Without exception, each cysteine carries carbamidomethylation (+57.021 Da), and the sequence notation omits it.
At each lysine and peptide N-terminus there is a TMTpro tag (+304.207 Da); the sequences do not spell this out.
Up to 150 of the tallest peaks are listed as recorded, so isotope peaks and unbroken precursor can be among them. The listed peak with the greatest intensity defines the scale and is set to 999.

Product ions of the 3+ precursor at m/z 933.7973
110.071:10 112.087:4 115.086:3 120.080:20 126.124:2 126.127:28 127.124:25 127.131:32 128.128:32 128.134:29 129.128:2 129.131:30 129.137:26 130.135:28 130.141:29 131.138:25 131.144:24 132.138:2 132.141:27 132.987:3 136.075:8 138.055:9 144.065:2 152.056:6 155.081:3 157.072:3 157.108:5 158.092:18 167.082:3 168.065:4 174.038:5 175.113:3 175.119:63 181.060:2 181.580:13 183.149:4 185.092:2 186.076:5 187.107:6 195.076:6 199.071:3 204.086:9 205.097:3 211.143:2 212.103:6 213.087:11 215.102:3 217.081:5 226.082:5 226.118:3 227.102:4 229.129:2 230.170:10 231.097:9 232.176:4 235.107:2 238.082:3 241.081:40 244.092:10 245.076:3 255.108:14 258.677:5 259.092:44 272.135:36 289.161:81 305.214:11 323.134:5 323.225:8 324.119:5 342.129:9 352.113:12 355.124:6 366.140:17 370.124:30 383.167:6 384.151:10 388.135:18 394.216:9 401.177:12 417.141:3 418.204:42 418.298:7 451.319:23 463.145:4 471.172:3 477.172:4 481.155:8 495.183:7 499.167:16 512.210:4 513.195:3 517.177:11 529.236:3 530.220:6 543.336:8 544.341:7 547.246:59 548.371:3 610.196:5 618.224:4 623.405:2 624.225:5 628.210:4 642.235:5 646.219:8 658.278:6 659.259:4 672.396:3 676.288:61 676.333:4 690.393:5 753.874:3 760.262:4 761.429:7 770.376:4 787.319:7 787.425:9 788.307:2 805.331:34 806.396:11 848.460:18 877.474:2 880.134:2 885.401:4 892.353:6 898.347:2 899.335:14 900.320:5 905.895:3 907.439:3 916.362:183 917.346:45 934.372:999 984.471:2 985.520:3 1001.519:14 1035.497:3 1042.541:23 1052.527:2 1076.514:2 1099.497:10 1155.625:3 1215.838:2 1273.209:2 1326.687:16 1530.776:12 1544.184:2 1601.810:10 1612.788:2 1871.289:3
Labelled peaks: 110.07 [imm H] | 112.09 [imm R-NH3] | 120.08 [imm F] | 126.12 [tag reporter] | 126.13 [tag reporter] | 127.12 [tag reporter] | 127.13 [tag reporter] | 128.13 [tag reporter] | 128.13 [tag reporter] | 129.13 [tag reporter] | 129.13 [tag reporter] | 129.14 [tag reporter] | 130.14 [tag reporter] | 130.14 [tag reporter] | 131.14 [tag reporter] | 131.14 [tag reporter] | 132.14 [tag reporter] | 132.14 [tag reporter] | 157.11 [y1-H2O] | 158.09 [y1-NH3] | 175.12 [y1] | 305.21 [intact tag] | 529.24 [b2] | 672.40 [b4-H3PO4] | 690.39 [y6] | 761.43 [y7] | 770.38 [b4] | 787.43 [b5-H3PO4] | 848.46 [y8] | 885.40 [b5] | 984.47 [b6] | 985.52 [y9] | 1001.52 [b7-H3PO4] | 1042.54 [y10] | 1099.50 [b7] | 1155.63 [y11] | 1326.69 [y13] | 1530.78 [y15] | 1601.81 [y16]
Sequences that fit: {"GS[+79.9663]LQDVDVAGFGNLGHSASFLAPR": 0.99}
Modified residues: phosphorylation on S2
Calculated monoisotopic mass: 2798.3713 Da
Precursor error: -0.5 ppm
Matched intensity: 22%
Bonds covered: 15 of 23
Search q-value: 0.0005
Neutral mass: 2798.370 Da

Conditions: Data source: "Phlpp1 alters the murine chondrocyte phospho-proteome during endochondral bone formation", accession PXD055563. Organism(s): Mus musculus. Conditions of this sample: material: chondrocytes; extract: phosphopeptide enriched (Fe-NTA); fraction: 02. The proteins underwent trypsin digestion. The spectra were recorded on Orbitrap Fusion Lumos.